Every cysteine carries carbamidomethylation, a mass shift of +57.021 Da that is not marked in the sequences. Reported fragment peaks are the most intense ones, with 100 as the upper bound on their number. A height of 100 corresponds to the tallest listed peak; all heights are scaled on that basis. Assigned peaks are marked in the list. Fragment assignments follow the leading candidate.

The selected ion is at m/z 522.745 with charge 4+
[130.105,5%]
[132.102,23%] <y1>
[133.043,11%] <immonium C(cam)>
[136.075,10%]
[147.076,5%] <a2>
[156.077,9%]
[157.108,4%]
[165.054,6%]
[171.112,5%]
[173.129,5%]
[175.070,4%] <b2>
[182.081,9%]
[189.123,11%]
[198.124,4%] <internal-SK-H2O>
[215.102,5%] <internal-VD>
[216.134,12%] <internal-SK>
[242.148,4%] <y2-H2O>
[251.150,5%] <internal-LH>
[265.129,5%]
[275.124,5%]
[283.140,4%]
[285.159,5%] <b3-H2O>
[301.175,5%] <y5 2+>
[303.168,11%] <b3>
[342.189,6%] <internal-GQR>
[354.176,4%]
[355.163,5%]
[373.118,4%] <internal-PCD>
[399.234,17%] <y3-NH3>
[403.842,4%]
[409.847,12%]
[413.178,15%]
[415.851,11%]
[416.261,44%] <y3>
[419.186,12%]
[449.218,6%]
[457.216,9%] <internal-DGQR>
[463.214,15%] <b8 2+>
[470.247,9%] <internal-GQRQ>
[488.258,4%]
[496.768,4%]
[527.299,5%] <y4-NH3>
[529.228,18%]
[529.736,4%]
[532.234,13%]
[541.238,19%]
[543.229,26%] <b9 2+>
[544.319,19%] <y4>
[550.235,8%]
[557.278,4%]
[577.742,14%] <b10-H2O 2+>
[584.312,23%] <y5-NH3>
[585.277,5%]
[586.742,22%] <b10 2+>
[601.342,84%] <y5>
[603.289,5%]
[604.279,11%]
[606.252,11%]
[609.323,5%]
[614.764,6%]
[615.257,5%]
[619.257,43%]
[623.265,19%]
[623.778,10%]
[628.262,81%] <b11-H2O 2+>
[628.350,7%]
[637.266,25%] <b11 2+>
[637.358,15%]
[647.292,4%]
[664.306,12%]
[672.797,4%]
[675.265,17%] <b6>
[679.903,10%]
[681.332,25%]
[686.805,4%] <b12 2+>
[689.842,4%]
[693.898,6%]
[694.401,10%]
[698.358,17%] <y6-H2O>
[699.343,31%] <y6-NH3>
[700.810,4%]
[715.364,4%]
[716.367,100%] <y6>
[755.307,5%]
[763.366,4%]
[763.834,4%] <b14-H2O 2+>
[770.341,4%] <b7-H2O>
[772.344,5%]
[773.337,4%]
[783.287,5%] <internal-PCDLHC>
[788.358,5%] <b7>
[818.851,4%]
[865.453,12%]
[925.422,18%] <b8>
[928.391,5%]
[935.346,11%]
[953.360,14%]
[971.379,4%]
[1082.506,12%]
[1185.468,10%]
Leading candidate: SSKPCDLHCSTVDGQRQL
Certainty: 0.99
Mods: only the fixed ones; Calculated mass: 2086.9524 Da; Intensity explained: 57%; Cleavages seen: 13 of 17; Species: Mus musculus; Observed mass: 2086.951 Da; Specificity: one end was not made by the enzyme

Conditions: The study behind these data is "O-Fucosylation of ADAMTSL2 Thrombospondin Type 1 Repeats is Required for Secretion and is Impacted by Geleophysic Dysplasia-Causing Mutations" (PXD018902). Origin (species): Mus musculus. Sample details: strain: HEK293T (expression host); material: purified recombinant ADAMTSL2-Myc-6xHis protein. Enzyme used for proteolysis: chymotrypsin. The peptide ions were fragmented by HCD; the mass spectrometer was Q Exactive.